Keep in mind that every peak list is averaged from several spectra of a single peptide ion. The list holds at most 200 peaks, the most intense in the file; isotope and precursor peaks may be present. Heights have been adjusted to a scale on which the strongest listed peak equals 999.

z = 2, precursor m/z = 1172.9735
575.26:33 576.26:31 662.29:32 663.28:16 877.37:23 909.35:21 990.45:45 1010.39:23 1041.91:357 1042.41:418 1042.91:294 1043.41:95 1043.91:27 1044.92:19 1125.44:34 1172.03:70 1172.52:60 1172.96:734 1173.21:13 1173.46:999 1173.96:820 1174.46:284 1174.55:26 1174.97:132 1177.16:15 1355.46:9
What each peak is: 575.26: y5 | 662.29: y6 +S | 909.35: y8 +C(+57.02)S | 1010.39: y9 +T | 1125.44: y10 +D | 1355.46: y12 +DD | 1041.91: y19++ | 877.37: b8 | 990.45: b9 +L | 1172.96: precursor++ | 663.28: y6 13C | 1042.41: y19++ 13C | 1042.91: y19++ 13C2 | 1043.41: y19++ 13C3 | 1173.46: precursor++ 13C | 1173.96: precursor++ 13C2 | 1174.46: precursor++ 13C3
Peptide call: FDPPEGFSLDDDTC(+57.02)SSPSDEK [0.90]
Modified residues: carbamidomethylation on C14; Molecular formula: C98H141N23O42S; Calculated mass: 2343.9325 Da; Explained intensity: 91%; Backbone bonds with an ion: 8 of 20; Residues whose order the peaks leave open: F1-D2, P3-S8, C14-S15, P17-K21

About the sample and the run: The sample was taken from Zea mays. The fragmentation method was CID.